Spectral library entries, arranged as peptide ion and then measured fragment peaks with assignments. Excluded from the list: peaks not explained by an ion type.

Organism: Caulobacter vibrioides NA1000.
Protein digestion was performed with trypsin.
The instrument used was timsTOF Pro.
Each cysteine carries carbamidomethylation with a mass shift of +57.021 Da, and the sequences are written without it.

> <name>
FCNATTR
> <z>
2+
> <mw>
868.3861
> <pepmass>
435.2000
#peak_mz	height	Annotation
562.293	999	y5
722.324	797	y6
448.251	354	y4
545.269	126	y5-NH3
377.214	82	y3
276.167	71	y2
705.299	67	y6-NH3
308.106	54	b2
275.079	40	internal CN
280.112	35	a2
259.140	32	y2-NH3
290.093	22	b2-H2O
360.186	18	y3-NH3
544.282	12	y5-H2O
//
Estimated probability: 99%

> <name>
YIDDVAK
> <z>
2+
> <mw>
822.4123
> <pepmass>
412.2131
#peak_mz	height	Annotation
547.270	999	y5
660.354	766	y6
344.147	360	internal IDD
317.216	214	y3
432.242	194	y4
415.216	150	y4-NH3
218.148	141	y2
330.131	122	internal DDV
529.252	101	y5-H2O
401.165	92	internal DDVA
507.210	66	b4
443.214	65	internal IDDV
277.154	64	b2
249.159	63	a2
231.060	57	internal DD
403.693	38	precursor-NH3 2+
392.182	29	b3
374.174	22	b3-H2O
//
Estimated probability: 99%

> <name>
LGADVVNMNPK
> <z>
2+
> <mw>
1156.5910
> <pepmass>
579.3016
#peak_mz	height	Annotation
702.356	999	y6
1044.510	555	y10
916.462	440	y8
801.428	408	y7
603.291	324	y5
357.176	251	b4
428.251	237	a5
987.494	230	y9
456.245	191	b5
343.160	177	internal GADV
555.314	112	b6
358.205	75	y3
385.210	70	internal ADVV
527.321	57	a6
401.218	56	y7 2+
586.273	54	y5-NH3
341.184	52	y3-NH3
685.329	51	y6-NH3
669.362	44	b7
783.367	40	b8-NH3
899.439	35	y8-NH3
//
Estimated probability: 99%